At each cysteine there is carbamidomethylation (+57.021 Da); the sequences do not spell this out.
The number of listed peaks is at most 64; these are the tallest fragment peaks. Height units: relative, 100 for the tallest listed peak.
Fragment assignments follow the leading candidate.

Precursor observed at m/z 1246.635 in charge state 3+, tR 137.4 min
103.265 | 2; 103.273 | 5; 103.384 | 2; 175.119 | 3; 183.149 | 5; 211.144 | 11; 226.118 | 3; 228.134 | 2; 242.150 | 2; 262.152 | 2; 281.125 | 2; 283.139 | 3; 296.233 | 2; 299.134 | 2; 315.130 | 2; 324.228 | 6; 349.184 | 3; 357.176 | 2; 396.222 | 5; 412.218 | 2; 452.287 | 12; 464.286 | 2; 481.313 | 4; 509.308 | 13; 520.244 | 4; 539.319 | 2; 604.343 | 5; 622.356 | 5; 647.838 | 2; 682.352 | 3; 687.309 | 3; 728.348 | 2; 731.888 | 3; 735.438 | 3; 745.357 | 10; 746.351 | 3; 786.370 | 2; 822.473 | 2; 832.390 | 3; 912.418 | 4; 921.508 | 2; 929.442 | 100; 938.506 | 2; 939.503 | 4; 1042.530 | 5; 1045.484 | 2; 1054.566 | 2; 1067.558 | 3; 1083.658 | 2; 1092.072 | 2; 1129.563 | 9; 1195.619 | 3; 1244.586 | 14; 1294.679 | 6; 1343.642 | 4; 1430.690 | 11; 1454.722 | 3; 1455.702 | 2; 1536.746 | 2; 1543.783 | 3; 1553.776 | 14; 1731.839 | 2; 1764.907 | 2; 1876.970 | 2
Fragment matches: 832.390 -> b(7), 929.442 -> b(8), 1042.530 -> b(9), 1129.563 -> b(10), 1543.783 -> b(14), 912.418 -> b(8)-NH3, 324.228 -> internal-LPL, 357.176 -> internal-QDL
Plausible peptides:
1. (-17.03)-QIHNQDLPLSMIVAIDEISLFLDTEVLSSDDRK [60%]
Observed mass: 3736.883 Da

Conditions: The specimen is from Mus musculus. Nuclear extract, anti-FLAG bead pull-down, 3xFLAG peptide elution, SDS-PAGE, in-gel trypsin digestion, StageTip cleanup; nanoLC on 50 cm EASY-Spray column, Orbitrap Fusion Lumos DDA with HCD and ion trap MS2. Sample details: strain: E14 embryonic stem cells; material: nuclear extract; genotype: endogenous N-terminal FLAG-HA-tagged Kat6b; treatment: FLAG affinity purification, bait KAT6B; extract: anti-FLAG pull-down eluate, in-gel trypsin digest. Enzyme: trypsin. For these measurements the instrument was Orbitrap Fusion Lumos and fragmentation was done by HCD.